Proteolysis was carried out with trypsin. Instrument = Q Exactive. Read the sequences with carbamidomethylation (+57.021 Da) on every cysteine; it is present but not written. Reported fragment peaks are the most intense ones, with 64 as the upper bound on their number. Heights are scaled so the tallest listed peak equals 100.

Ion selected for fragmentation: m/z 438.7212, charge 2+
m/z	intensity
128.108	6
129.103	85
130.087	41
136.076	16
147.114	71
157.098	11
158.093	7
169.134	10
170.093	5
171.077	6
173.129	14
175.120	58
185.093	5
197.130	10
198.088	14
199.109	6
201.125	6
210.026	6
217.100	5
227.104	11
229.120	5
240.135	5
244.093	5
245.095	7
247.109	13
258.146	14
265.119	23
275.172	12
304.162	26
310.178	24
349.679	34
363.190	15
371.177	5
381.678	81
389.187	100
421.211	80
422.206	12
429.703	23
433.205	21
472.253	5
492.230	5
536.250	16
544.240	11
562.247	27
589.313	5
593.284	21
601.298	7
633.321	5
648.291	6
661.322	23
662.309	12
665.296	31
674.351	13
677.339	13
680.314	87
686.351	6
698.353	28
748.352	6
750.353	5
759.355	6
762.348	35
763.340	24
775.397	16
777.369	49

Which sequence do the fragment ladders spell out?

Since the precursor at m/z 438.7212 has charge 2+, its neutral mass is 875.428 Da.

y series read C-terminus first; origin at water plus a proton (19.018):
y1 147.114: +128.096 = K
y3 363.190: +216.076 = possibly D + T, or E + S (order not shown)
y4 492.230: +129.040 = E
y5 593.284: +101.054 = T
y6 680.314: +87.030 = S
y7 777.369: +97.055 = P
Last y ion to MH+: 99.07 = V

Partial sequence: VPSTE{216.076}K.

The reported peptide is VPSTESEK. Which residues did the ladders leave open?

SE accounts for the 216.076 gap (calc. 216.075).
The peptide's calculated mass is 875.424 Da.

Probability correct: 99%
Labelled peaks:
mz,ion
129.103,y1-H2O
130.087,y1-NH3
147.114,y1
169.134,a2
197.130,b2
258.146,y2-H2O
363.190,y3
389.187,y7++
492.230,y4
593.284,y5
662.309,y6-H2O
680.314,y6
759.355,y7-H2O
777.369,y7